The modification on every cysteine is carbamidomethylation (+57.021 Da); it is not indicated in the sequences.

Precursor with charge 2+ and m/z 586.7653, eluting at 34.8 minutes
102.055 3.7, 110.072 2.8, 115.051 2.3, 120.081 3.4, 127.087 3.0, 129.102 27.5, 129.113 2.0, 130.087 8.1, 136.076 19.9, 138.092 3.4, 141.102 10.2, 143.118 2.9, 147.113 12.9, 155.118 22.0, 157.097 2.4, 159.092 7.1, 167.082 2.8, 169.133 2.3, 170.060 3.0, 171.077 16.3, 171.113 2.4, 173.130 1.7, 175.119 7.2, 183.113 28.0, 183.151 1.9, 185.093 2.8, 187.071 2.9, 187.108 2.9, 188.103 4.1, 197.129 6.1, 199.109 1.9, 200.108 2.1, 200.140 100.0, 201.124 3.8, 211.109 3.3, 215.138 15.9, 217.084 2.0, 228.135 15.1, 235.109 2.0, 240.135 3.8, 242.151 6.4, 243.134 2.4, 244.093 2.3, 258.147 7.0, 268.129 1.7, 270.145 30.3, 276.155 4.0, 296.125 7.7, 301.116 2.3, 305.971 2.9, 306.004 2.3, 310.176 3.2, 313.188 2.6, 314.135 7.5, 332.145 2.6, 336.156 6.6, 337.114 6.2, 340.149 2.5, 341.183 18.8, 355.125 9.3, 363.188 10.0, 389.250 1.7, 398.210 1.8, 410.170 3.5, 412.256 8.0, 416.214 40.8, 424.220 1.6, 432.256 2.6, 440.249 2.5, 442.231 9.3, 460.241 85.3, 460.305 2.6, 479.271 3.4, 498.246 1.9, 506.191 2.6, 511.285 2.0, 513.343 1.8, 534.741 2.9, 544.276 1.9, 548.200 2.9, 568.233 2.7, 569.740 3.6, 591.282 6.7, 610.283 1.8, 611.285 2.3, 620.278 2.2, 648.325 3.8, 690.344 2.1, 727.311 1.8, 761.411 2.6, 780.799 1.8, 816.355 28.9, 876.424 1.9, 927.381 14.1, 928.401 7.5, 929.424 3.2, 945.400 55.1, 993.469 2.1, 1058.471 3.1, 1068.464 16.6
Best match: NLEN[Ammonia-loss]AGMPSEK
Certainty: leaning
Neutral mass: 1171.516 Da
Fragment ions:
E immonium: 102.06
y1-H2O: 129.10
y1-NH3: 130.09
y1: 147.11
int(PS-CO): 157.10
int(PS-H2O): 167.08
int(PS): 185.09
a2: 200.14
b2-NH3: 211.11
int(LE-CO): 215.14
int(SE): 217.08
b2: 228.14
int(LE): 243.13
y2-H2O: 258.15
y2: 276.16
int(PSE-H2O): 296.13
int(PSE): 314.14
b3-NH3: 340.15
int(EN[Ammonia-loss]AG): 355.13
y3: 363.19
y4-H2O: 442.23
y4: 460.24
y5: 591.28
y8: 816.36
y9-H2O: 927.38
y9: 945.40
y10: 1058.47

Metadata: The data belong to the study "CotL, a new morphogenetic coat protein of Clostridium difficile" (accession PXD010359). Organism: Clostridioides difficile 630. The sample: strain: 630; material: spores; extract: total spore proteins, urea 8 M. Proteins were digested with trypsin. Spectra were acquired by HCD fragmentation; the instrument was Q Exactive HF.